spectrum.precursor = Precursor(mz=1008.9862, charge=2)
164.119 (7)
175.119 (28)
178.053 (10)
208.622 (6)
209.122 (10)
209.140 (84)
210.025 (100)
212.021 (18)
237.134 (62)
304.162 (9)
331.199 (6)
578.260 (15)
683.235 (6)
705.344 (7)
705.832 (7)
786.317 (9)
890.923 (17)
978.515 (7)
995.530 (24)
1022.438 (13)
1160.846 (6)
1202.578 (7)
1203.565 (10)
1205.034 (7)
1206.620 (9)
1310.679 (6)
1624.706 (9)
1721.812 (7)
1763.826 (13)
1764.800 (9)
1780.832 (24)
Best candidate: HVPEDESLDAYTESLRR, probability 90%
Chemical formula: C85H133N25O32; Calculated mass: 2015.9548 Da; Precursor error: +1.5 ppm; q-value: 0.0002; Neutral mass: 2015.958 Da
Interpreted peaks:
* 175.119 = y1
* 209.140 = a2
* 237.134 = b2
* 578.260 = b5
* 890.923 = y15++
* 978.515 = y8-NH3
* 995.530 = y8
* 1022.438 = b9
* 1206.620 = y10-NH3
* 1310.679 = y11
* 1763.826 = y15-NH3
* 1780.832 = y15

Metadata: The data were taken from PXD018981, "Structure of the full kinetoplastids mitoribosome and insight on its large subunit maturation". The study covers Leishmania tarentolae and Trypanosoma cruzi cruzi. Proteolytic enzyme: trypsin. Peptides were fragmented with HCD and the spectra were recorded on Q Exactive.